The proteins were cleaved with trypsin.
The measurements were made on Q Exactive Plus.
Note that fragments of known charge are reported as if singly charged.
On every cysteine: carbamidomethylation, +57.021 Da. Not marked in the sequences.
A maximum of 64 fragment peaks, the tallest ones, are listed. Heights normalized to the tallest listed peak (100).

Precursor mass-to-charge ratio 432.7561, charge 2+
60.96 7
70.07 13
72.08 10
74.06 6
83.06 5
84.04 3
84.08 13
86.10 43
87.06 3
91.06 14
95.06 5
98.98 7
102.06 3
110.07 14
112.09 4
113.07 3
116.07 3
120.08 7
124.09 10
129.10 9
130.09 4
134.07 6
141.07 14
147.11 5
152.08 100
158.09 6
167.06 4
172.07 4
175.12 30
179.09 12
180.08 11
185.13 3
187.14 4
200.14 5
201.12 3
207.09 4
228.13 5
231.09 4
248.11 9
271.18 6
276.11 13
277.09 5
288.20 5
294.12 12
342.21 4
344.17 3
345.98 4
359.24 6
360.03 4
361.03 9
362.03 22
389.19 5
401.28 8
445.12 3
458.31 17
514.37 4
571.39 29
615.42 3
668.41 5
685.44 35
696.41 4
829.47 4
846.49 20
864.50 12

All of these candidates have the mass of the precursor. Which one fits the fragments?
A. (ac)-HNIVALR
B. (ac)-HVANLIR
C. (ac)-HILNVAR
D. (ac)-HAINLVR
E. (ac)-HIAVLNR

Answer A: (ac)-HNIVALR.

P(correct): 0.90
Fragment assignments: [(152.08, "a(1)"), (86.10, "immonium L/I"), (685.44, "y(6)"), (175.12, "y(1)"), (571.39, "y(5)"), (458.31, "y(4)"), (110.07, "immonium H"), (276.11, "b(2)-H2O"), (294.12, "b(2)"), (864.50, "precursor"), (180.08, "b(1)"), (72.08, "immonium V"), (158.09, "y(1)-NH3"), (271.18, "y(2)-NH3"), (228.13, "internal NI"), (200.14, "internal NI-CO"), (277.09, "b(2)-NH3"), (389.19, "b(3)-H2O"), (668.41, "y(6)-NH3"), (288.20, "y(2)"), (342.21, "y(3)-NH3"), (112.09, "immonium R-NH3"), (185.13, "internal AL"), (87.06, "immonium N")]